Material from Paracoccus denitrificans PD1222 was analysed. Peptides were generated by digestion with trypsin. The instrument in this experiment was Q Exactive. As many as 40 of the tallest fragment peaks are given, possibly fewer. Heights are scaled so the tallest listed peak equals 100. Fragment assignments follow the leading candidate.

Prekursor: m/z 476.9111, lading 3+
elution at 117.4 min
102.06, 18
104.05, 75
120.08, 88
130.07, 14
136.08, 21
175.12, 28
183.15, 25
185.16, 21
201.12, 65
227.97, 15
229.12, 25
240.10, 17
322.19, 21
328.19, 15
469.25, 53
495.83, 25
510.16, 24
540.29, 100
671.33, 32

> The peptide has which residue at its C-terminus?
Arginine, symbol R.

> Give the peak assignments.
102.06 [E immonium], 104.05 [M immonium], 120.08 [F immonium], 175.12 [y1], 185.16 [a2], 201.12 [int LD-28], 229.12 [int LD], 322.19 [y2], 328.19 [b3], 469.25 [y3], 540.29 [y4], 671.33 [y5]

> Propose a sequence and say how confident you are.
VLDLESTMAFFR, very strong

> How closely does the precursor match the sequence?
The calculated m/z comes out at 476.9112, for an error of -0.3 ppm.